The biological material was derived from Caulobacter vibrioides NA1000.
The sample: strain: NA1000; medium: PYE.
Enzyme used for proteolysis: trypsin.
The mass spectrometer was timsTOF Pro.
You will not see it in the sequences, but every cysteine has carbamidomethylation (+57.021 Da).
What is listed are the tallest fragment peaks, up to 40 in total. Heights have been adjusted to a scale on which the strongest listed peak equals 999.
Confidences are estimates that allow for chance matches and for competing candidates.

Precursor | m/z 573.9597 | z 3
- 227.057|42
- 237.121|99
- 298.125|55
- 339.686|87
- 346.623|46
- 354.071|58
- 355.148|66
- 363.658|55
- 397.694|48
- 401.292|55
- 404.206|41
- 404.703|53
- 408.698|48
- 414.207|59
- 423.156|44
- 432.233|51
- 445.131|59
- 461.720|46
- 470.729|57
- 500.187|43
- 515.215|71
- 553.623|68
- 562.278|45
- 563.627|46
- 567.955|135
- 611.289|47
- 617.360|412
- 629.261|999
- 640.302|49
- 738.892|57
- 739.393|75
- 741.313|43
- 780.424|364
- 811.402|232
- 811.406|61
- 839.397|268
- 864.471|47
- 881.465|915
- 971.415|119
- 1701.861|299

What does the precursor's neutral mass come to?
The neutral mass is 1718.857 Da, from (m/z − 1.00728) × 3.

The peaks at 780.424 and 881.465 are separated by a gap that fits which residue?
The separation is 101.041, consistent with threonine (T) at residue mass 101.048.

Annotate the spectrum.
401.292 is y3 +LIR; 617.360 is y5 +TD; 780.424 is y6 +Y; 881.465 is y7 +T; 738.892 is y12²⁺; 515.215 is b4; 629.261 is b5 +N; 363.658 is b6²⁺ +P; 839.397 is b7 +L; 470.729 is b8²⁺ +T; 432.233 is y7-H2O²⁺; 355.148 is b6-NH3²⁺; 461.720 is b8-H2O²⁺; 811.402 is a7; 567.955 is precursor-H2O³⁺; 739.393 is y12²⁺+i

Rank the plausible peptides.
DQDRNPLTYTDLIR
Match probability: 0.99

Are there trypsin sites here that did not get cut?
After R4; 1 in total.

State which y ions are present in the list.
y3, y5, y6, y7 and y12.